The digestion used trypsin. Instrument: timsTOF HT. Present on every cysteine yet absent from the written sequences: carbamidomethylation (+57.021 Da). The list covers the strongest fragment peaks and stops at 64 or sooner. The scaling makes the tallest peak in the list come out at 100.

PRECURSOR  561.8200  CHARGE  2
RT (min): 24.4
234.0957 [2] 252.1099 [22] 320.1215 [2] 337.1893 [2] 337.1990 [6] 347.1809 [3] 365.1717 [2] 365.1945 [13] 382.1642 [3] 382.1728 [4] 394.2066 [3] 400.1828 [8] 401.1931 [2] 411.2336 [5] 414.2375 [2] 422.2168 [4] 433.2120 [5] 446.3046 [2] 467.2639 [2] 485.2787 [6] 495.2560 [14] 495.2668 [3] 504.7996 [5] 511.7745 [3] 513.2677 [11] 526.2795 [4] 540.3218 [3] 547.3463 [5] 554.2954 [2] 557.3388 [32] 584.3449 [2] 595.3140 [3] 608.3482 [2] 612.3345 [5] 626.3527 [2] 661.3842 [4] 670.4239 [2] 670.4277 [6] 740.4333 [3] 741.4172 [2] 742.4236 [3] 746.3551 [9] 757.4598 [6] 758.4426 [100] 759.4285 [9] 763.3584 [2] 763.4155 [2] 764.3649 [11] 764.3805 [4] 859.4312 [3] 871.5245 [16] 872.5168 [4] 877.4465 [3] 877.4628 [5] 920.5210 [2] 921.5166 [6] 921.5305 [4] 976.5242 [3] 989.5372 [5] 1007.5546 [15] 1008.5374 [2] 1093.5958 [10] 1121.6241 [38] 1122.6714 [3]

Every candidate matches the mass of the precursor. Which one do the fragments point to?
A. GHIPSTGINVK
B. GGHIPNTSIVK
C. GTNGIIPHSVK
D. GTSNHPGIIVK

B, which is GGHIPNTSIVK. Number of matched b and y ions: 3 for A, 11 for B, 2 for C and 3 for D.

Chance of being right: 0.99
Explained peaks: {"758.4426": "y7", "252.1099": "b3", "871.5245": "y8", "365.1945": "b4", "764.3649": "b8", "513.2677": "internal-PNTSI", "746.3551": "b8-H2O", "400.1828": "internal-PNTS", "337.1990": "a4", "612.3345": "internal-PNTSIV", "547.3463": "y5", "504.7996": "y9 2+", "661.3842": "y6", "859.4312": "b9-H2O", "740.4333": "y7-H2O", "347.1809": "b4-H2O", "877.4465": "b9", "976.5242": "b10", "234.0957": "b3-H2O", "446.3046": "y4", "741.4172": "y7-NH3"}